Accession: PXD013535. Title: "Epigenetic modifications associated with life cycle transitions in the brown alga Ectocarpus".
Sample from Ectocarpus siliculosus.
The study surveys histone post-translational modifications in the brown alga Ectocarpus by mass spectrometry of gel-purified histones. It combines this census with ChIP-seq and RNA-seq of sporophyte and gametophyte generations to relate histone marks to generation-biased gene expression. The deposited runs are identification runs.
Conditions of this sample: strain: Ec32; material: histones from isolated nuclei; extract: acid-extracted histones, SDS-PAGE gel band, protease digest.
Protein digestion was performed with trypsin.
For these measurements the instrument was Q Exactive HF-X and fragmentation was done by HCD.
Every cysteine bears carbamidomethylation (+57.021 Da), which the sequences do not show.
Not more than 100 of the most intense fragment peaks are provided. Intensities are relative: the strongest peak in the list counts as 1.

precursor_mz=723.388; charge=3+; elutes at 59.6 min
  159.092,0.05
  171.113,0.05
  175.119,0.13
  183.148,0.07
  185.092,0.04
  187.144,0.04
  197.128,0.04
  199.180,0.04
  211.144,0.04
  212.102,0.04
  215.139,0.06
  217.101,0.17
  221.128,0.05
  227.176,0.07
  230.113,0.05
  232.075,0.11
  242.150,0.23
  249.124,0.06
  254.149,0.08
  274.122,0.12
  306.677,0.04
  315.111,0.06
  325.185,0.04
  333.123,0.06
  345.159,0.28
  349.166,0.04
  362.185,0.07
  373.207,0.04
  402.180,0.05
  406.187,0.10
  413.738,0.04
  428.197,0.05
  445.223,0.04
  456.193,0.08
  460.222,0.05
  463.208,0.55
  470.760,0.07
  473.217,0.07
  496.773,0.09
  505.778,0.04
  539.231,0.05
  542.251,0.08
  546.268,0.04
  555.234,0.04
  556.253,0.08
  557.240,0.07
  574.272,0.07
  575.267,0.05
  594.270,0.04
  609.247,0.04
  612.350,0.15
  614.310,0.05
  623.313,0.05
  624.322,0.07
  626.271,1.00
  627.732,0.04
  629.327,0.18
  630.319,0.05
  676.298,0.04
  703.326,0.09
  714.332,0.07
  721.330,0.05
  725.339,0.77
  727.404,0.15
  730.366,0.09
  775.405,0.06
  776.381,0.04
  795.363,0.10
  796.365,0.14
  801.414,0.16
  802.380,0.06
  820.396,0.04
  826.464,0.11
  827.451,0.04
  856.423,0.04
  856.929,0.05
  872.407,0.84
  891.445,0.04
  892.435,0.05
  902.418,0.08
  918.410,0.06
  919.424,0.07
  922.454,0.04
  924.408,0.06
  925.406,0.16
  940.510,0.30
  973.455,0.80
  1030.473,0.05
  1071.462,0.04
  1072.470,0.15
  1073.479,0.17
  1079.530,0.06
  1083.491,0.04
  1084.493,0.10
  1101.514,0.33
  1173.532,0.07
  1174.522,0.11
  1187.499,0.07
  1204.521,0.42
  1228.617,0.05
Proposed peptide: KGEIDAIVTTAEPLTPQQEK (highly likely)
Mods: none | Formula: C94H158N24O34 | Backbone bonds with an ion: 6 of 19 | From protein: ATP synthase O subunit, mitochondrial (Esi_0136_0068, D7FJT6) | Species: Ectocarpus siliculosus | Neutral mass: 2167.142 Da
Annotated peaks: y5 = 629.327 | y6 = 730.366 | y8 = 940.510 | y8^2 = 470.760 | b6 = 614.310 | b7 = 727.404 | b8 = 826.464 | b8^2 = 413.738 | b10-H2O^2 = 505.778